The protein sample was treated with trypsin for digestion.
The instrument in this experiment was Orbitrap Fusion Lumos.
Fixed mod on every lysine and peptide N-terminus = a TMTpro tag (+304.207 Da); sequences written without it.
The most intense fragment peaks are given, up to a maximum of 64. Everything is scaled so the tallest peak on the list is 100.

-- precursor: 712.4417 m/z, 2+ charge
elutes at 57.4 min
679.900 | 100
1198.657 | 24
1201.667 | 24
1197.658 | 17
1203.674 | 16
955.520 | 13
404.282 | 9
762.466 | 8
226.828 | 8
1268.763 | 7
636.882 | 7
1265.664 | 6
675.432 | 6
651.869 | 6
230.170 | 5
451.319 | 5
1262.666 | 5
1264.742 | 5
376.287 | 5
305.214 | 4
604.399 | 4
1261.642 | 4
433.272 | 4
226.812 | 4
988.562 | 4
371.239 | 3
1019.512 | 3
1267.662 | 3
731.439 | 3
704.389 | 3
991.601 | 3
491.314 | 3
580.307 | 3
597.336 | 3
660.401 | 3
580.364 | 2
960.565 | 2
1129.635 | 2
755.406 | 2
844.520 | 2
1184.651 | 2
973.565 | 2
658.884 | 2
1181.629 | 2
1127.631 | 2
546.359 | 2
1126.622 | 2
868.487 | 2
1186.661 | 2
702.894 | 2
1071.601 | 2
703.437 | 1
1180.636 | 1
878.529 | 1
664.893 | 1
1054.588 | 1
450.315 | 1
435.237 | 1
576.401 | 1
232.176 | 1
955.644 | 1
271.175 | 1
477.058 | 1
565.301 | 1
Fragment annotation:
mz,ion
451.32,y1 +K
580.36,y2 +E
878.53,y5 +NAL
991.60,y6 +L
433.27,b1 +Q
546.36,b2 +L
660.40,b3 +N
731.44,b4 +A
844.52,b5 +L
973.57,b6 +E
675.43,y3-H2O
703.44,precursor-H2O++
305.21,intact tag
Putative IDs:
  QLNALEK | highly likely
Mods: only the fixed ones
Chemical formula: C51[13C]14H112N12[15N]4O18
Monoisotopic mass: 1422.8692 Da
Bonds covered: 6 of 6
Neutral mass: 1422.869 Da